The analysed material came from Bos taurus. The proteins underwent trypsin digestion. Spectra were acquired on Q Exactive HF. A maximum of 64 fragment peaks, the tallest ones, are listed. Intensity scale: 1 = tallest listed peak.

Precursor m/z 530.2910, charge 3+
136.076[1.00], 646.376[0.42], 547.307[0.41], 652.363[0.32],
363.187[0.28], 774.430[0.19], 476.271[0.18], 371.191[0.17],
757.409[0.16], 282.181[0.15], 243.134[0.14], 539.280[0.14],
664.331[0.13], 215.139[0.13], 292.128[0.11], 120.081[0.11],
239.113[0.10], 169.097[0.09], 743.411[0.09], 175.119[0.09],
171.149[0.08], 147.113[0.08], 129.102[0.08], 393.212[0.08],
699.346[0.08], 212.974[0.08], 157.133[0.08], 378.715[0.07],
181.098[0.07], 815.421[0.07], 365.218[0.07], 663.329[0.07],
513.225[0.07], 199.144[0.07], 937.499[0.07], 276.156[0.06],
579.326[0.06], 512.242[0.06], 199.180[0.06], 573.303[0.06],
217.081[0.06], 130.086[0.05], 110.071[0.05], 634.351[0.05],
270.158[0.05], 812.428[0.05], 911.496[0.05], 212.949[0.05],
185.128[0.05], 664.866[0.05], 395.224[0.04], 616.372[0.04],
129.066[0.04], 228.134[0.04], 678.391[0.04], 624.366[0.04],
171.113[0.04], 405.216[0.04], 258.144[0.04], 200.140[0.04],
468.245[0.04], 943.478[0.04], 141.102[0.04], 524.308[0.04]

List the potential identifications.
1. LEQPALYQVALSEK	near certain, 99%

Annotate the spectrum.
y1-H2O	129.102
y1-NH3	130.086
immonium Y	136.076
internal PA-CO	141.102
y1	147.113
internal AL-CO	157.133
internal PA	169.097
internal VA	171.113
internal AL	185.128
internal QV-CO	200.140
a2	215.139
internal SE	217.081
internal QV	228.134
b2	243.134
y2-H2O	258.144
y2	276.156
internal PAL	282.181
internal YQ	292.128
y3	363.187
b3	371.191
y7-H2O²⁺	378.715
b4	468.245
y4	476.271
b5	539.280
y5	547.307
internal PALYQ	573.303
a6	624.366
b6-H2O	634.351
y6	646.376
b6	652.363
y12-H2O²⁺	664.866
y7-NH3	757.409
y7	774.430
b7	815.421
y8	937.499
b8	943.478

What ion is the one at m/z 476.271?
Ion y4 is the peak at m/z 476.271: the last 4 residues (LSEK), charge 1+.

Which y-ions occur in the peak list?
y1, y2, y3, y4, y5, y6, y7 and y8.